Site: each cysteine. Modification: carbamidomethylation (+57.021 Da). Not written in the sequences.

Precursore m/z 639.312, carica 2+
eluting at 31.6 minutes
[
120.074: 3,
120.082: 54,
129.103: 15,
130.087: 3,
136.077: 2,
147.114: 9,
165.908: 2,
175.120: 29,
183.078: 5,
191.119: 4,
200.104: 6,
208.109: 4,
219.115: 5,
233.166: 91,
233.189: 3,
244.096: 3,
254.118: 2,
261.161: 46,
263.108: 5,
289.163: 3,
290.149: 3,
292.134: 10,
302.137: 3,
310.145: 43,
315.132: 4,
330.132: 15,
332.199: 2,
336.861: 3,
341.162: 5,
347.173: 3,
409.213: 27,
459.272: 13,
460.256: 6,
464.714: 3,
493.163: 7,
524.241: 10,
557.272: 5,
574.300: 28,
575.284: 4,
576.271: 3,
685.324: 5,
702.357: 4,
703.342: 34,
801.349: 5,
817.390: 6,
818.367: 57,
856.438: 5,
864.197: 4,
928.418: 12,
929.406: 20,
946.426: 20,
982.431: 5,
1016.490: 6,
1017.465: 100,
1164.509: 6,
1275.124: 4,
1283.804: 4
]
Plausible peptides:
  IFAQDEN[Deamidated]GINR 98%
Elemental formula: C54H84N16O20
Monoisotopic mass: 1276.6048 Da
Source protein: Centrosomal protein of 76 kDa (CEP76, Q8TAP6)
Residues: 308-318
Protein's organism: Homo sapiens
Residues the ladder does not order: I1-F2, G8-I9
Matched peaks:
mz,ion
1017.465,y_9
233.166,a_2
818.367,y_7
120.082,immonium F
261.161,b_2
703.342,y_6
175.120,y_1
574.300,y_5
929.406,y_8-NH3
946.426,y_8
459.272,y_4
928.418,y_8-H2O
460.256,b_4
200.104,int. AQ
219.115,int. FA
801.349,b_7-H2O
685.324,y_6-H2O
557.272,b_5-H2O
191.119,int. FA-CO
575.284,b_5
315.132,int. AQD
289.163,y_2
464.714,y_8-H2O++
347.173,int. FAQ
244.096,int. QD
332.199,b_3

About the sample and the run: Species of origin: Homo sapiens. The digesting enzyme was trypsin. For these spectra the fragmentation method was HCD.